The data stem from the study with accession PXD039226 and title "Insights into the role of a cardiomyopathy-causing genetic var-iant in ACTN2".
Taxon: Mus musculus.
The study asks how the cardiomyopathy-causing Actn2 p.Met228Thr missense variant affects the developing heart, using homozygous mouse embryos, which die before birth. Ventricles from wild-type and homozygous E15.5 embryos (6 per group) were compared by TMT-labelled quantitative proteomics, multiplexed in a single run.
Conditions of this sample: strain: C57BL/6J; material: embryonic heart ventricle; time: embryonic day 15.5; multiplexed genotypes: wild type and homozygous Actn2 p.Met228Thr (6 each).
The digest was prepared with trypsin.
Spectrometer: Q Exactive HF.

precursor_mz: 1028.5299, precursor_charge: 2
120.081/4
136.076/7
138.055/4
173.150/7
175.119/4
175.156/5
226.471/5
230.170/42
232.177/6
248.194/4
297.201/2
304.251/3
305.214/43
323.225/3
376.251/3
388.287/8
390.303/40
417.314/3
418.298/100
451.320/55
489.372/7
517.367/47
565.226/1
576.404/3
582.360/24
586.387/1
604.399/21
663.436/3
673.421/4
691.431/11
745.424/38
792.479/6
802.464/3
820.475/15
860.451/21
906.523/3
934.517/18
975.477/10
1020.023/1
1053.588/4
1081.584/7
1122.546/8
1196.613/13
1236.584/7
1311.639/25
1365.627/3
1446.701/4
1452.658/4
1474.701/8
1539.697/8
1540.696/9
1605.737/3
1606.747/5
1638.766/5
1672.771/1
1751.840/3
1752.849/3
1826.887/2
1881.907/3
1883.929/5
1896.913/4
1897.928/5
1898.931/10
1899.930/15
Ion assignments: 451.320: y1, 582.360: y2, 745.424: y3, 860.451: y4, 975.477: y5, 1122.546: y6, 1236.584: y7, 1365.627: y8, 1452.658: y9, 1539.697: y10, 1638.766: y11, 418.298: b1, 517.367: b2, 604.399: b3, 691.431: b4, 820.475: b5, 934.517: b6, 1081.584: b7, 1196.613: b8, 1311.639: b9, 1474.701: b10, 1605.737: b11, 586.387: b3-H2O, 673.421: b4-H2O, 802.464: b5-H2O, 390.303: a1, 489.372: a2, 576.404: a3, 663.436: a4, 792.479: a5, 906.523: a6, 1053.588: a7, 1446.701: a10, 1020.023: parent-NH3 2+, 120.081: immonium F, 136.076: immonium Y, 305.214: cleaved tag, 1540.696: y10 M+1, 1606.747: b11 M+1
First choice: [TMTpro]-LVSSENFDDYMK[TMTpro]
ID confidence: 99%
Modified residues: a TMTpro tag on the N-terminus and a TMTpro tag on K12; Molecular formula: C79[13C]14H144N16[15N]4O29S; Calculated mass: 2055.0480 Da; Bond coverage: 11 of 11; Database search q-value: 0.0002; Protein match: Fatty acid-binding protein, adipocyte (Fabp4, P04117); Organism: Mus musculus; Order taken from the database: none